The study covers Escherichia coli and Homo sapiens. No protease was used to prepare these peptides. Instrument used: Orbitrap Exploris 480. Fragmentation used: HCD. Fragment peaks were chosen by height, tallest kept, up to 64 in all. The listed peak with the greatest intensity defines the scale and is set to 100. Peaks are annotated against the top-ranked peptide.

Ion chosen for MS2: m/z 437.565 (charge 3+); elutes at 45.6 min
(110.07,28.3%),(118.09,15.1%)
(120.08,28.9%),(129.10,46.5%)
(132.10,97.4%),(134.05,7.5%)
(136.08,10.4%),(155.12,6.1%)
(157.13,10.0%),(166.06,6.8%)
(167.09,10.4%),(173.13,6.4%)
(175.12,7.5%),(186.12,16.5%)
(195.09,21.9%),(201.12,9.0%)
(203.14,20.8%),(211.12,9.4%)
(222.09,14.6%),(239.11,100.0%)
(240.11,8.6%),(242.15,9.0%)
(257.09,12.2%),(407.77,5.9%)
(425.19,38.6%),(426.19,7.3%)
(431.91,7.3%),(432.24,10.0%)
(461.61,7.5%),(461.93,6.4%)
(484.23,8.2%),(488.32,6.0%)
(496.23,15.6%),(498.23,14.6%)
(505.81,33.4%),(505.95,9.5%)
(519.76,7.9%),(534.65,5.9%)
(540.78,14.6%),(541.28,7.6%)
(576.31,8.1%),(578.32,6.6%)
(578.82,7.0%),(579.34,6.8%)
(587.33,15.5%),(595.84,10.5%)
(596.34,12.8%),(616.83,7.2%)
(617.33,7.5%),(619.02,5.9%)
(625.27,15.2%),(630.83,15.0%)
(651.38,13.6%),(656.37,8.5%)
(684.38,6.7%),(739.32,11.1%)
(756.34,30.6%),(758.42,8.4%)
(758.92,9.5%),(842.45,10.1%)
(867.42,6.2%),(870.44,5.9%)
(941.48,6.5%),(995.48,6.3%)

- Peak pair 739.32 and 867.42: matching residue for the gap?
  Observed difference: 128.10. Matching residue: lysine (K). Residue mass: 128.09.

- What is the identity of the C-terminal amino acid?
  L/I, that is, leucine or isoleucine.

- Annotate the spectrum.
  - 132.10: y1 +L
- 203.14: y2 +A
- 239.11: b2 +TH
- 425.19: b3 +W
- 496.23: b4 +A
- 625.27: b5 +E
- 739.32: b7 +GG
- 867.42: b8 +K
- 995.48: b10 +GA
- 498.23: b10^2
- 211.12: a2
- 242.15: internal GAL
- 110.07: imm(H)

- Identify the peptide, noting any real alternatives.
  1. THWAEGGKGALAL (confidence 99%)

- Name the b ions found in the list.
  b2, b3, b4, b5, b7, b8 and b10.